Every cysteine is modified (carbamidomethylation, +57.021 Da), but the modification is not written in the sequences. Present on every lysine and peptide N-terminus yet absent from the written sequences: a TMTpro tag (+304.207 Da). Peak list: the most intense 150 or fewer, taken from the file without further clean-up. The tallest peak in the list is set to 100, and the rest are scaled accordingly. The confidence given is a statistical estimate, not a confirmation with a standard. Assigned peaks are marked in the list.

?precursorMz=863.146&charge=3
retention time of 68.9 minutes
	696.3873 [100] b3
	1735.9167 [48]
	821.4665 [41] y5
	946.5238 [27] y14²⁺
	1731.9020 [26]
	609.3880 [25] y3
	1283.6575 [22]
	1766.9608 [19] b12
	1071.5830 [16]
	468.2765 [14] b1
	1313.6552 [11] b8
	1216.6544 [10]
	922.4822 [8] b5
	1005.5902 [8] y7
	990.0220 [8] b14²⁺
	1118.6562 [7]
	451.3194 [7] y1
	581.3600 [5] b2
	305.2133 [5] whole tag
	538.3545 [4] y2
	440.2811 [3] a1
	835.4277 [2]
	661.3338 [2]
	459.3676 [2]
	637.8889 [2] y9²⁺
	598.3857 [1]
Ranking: {"YLDPEYIDRIAIPDASK": "very high, 99%"}
Calculated monoisotopic mass: 2586.4190 Da | Bond coverage: 10 of 16 | Residues whose order the peaks leave open: P4-E5, Y6-D8, R9-I10, A11-I12, P13-D14

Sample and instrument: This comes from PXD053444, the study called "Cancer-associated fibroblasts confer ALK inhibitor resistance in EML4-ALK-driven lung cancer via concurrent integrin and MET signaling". Source organism: Homo sapiens. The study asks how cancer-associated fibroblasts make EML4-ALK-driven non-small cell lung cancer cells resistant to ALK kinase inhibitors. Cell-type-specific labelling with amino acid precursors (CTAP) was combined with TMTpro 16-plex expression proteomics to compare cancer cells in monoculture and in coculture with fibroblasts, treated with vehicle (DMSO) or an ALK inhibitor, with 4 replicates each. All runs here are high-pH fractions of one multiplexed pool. Experimental condition: run type: fraction series; extract: whole proteome (no phospho-enrichment); tmt channels: vehicle (DMSO) or ALK inhibitor (AL1), monoculture or coculture with fibroblasts, 4 replicates each; fraction: 15. Protease: trypsin. The instrument in this experiment was Q Exactive.